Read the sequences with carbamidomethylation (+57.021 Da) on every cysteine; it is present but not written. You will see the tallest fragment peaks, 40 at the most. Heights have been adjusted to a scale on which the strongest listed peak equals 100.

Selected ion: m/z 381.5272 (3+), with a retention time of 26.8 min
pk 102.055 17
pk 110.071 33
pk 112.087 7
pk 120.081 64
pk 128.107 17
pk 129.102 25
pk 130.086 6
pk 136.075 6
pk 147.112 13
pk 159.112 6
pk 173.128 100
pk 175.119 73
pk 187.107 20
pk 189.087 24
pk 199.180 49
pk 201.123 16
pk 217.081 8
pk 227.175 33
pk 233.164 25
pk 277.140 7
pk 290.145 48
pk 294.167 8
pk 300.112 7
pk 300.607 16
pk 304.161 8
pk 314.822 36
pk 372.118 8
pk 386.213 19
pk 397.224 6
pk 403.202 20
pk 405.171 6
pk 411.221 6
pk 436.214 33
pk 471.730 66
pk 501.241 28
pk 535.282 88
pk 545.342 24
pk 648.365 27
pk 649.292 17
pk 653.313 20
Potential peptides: {"SLHRPFDDR": "99%"}
Calculated monoisotopic mass: 1141.5629 Da; Cleavages seen: 6 of 8
Explained peaks:
110.071  imm H
112.087  imm R-NH3
120.081  imm F
173.128  a2
175.119  y1
201.123  b2
290.145  y2
294.167  int. HR
314.822  y7^3+
403.202  y6^2+
405.171  y3
471.730  y7^2+
649.292  y5

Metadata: The sample was obtained from Mus musculus. Conditions of this sample: material: brain lysate; extract: RNA pulldown eluate (biotin elution). Proteins were digested with trypsin. The measurements were made on Q Exactive HF.